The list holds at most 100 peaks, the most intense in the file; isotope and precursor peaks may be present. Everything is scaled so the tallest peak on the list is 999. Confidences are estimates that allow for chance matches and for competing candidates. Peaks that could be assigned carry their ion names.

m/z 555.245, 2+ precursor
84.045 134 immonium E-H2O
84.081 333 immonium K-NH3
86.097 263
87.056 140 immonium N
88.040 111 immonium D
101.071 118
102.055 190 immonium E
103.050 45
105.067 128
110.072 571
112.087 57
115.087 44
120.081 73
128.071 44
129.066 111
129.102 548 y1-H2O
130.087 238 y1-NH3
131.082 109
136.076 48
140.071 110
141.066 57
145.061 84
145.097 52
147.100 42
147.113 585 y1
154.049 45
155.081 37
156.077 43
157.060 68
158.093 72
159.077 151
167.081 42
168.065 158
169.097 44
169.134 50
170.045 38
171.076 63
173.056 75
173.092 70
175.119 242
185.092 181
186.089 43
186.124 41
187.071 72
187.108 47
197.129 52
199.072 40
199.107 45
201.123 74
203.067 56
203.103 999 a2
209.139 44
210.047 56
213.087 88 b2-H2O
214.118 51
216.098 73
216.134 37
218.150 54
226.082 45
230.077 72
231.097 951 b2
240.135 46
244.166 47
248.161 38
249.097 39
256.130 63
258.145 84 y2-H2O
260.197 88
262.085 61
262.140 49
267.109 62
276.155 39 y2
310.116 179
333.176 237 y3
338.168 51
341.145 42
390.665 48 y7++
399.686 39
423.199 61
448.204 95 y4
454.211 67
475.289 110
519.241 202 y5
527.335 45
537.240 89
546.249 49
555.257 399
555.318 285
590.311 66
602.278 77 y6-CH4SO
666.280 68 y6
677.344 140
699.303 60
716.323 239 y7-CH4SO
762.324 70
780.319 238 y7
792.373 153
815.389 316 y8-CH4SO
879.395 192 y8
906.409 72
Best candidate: TEVNM(+15.99)ADGEK
ID confidence: 99%
Lower-ranked matches: nothing close
Modified residues: oxidation on M5; Molecular formula: C43H72N12O20S; Explained intensity: 48%; Bonds covered: 8 of 9; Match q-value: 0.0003; Species: Caenorhabditis elegans; Observed mass: 1108.475 Da; Order taken from the database: T1-E2

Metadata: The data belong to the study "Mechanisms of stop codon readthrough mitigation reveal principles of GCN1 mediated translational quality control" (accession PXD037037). Species in the dataset: Caenorhabditis elegans and Homo sapiens. Digested with trypsin. Instrument = Q Exactive HF; fragmentation = HCD.